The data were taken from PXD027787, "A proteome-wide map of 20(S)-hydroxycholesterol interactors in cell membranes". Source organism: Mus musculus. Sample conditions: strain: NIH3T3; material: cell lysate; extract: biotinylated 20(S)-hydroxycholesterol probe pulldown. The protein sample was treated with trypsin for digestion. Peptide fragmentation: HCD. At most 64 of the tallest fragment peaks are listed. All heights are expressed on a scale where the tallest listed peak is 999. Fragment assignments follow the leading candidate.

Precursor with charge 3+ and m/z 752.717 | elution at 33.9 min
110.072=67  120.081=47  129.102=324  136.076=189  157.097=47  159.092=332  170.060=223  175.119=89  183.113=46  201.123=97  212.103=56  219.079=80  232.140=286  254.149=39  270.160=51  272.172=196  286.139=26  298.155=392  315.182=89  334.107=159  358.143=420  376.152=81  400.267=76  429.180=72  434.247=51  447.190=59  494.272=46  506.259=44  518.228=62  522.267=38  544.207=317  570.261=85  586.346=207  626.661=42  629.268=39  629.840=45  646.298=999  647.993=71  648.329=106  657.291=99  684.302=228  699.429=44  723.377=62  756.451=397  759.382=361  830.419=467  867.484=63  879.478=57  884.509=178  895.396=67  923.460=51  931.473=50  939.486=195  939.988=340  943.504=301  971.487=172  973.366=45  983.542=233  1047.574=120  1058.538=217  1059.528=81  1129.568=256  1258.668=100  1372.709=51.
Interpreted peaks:
136.076: Y immonium
159.092: W immonium
175.119: y_1
272.172: y_2
298.155: b_2-NH3
315.182: b_2
376.152: int(M[Oxidation]ID)
400.267: y_3
434.247: y_7-NH3²⁺
570.261: int(PPM[Oxidation]ID)
586.346: y_4
629.840: y_10²⁺
647.993: y_16³⁺
648.329: y_16³⁺ iso1
684.302: int(PPM[Oxidation]IDN)
699.429: y_5
756.451: y_6
867.484: y_7-NH3
884.509: y_7
939.486: y_16-CH4SO²⁺
939.988: y_16-CH4SO²⁺ iso1
971.487: y_16²⁺
1047.574: y_8
1258.668: y_10
1372.709: y_11
First choice: WKPPM[Oxidation]IDNPNYQGIWKPR
Match confidence: 0.99
Chemical formula: C105H154N28O26S | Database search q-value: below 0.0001 | Source protein: Calnexin (Canx, P35564) | Taxon: Mus musculus